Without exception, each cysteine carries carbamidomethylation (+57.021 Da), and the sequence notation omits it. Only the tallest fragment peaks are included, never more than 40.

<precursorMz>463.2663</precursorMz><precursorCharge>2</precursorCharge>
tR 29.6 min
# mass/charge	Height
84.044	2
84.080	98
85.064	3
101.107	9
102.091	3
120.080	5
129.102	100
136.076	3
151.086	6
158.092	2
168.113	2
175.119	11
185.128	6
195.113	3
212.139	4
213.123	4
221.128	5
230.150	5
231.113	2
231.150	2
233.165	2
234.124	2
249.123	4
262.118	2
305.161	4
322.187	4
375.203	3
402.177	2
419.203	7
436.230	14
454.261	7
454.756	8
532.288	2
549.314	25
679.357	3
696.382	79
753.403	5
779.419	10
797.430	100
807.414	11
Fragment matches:
y1	175.12
y2	322.19
y3	436.23
y4	549.31
y5	696.38
y6	797.43
b2	230.15
y1-NH3	158.09
y2-NH3	305.16
y3-NH3	419.20
y4-NH3	532.29
y5-NH3	679.36
y6-H2O	779.42
b2-H2O	212.14
b2-NH3	213.12
a1	101.11
parent-H2O^2	454.26
parent-NH3^2	454.76
internal TF-CO	221.13
internal TF-H2O	231.11
internal NF-CO	234.12
internal TF	249.12
internal NF	262.12
internal FLN	375.20
immonium K-NH3	84.08
immonium F	120.08
Proposed peptide: KTFLNFR
Probability correct: 99%
Next best: none found
Precursor error: -0.1 ppm
Intensity explained: 74%
Neutral mass: 924.518 Da
Order not fixed by the main ion series: none

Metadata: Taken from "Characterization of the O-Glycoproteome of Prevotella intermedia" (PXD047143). The sample was taken from Prevotella intermedia ATCC 25611 = DSM 20706. Experimental condition: strain: ATCC 25611. Digestion enzyme: trypsin. Measurements were performed with Orbitrap Fusion Lumos as the instrument.